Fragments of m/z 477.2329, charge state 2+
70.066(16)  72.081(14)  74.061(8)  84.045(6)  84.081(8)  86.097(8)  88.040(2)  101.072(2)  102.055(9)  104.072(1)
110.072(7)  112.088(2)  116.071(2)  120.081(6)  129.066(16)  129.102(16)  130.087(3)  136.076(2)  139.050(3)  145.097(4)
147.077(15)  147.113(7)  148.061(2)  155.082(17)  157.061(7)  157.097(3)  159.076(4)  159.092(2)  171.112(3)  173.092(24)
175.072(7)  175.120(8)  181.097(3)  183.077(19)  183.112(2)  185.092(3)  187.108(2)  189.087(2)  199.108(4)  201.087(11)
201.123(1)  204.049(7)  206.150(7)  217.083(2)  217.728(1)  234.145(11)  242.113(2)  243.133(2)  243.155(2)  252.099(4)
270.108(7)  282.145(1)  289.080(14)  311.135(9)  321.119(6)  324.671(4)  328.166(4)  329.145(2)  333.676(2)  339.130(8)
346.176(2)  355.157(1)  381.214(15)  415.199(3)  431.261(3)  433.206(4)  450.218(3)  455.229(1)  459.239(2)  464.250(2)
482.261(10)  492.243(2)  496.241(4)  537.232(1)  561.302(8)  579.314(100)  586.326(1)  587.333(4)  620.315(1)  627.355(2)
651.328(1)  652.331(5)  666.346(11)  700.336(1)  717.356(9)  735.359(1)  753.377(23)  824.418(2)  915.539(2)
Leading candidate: EASSPTFSK (confidence 0.99)
Modified residues: none
Elemental formula: C41H64N10O16
Mass error: +1.1 ppm
Intensity explained: 64%
Cleavages seen: 8 of 8
Protein: Probable helicase senataxin (SETX, Q7Z333)
Protein's organism: Homo sapiens
Stretches of unproven order: none
Assigned peaks: 70.066 P immonium, 74.061 T immonium, 84.045 E-18 immonium, 84.081 K-17 immonium, 102.055 a1, 120.081 F immonium, 129.102 y1-18, 130.087 y1-17, 147.077 int(SS-28), 147.113 y1, 157.061 int(SS-18), 157.097 int(SP-28), 159.076 int(AS), 171.112 int(PT-28), 173.092 a2, 175.072 int(SS), 181.097 int(PT-18), 183.077 b2-18, 185.092 int(SP), 199.108 int(PT), 201.087 b2, 234.145 y2, 270.108 b3-18, 324.671 y6-18^2, 328.166 int(PTF-18), 333.676 y6^2, 346.176 int(PTF), 381.214 y3, 433.206 int(SPTF), 464.250 y4-18, 482.261 y4, 561.302 y5-18, 579.314 y5, 666.346 y6, 753.377 y7, 824.418 y8

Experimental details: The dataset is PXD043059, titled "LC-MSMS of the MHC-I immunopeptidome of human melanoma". The origin of the sample is Homo sapiens. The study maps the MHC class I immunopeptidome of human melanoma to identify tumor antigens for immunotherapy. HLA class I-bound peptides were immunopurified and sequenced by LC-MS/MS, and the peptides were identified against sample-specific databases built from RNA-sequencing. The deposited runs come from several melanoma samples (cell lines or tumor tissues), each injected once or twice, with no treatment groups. The peptides went into the measurement without being digested by a protease. MS used: orbitrap.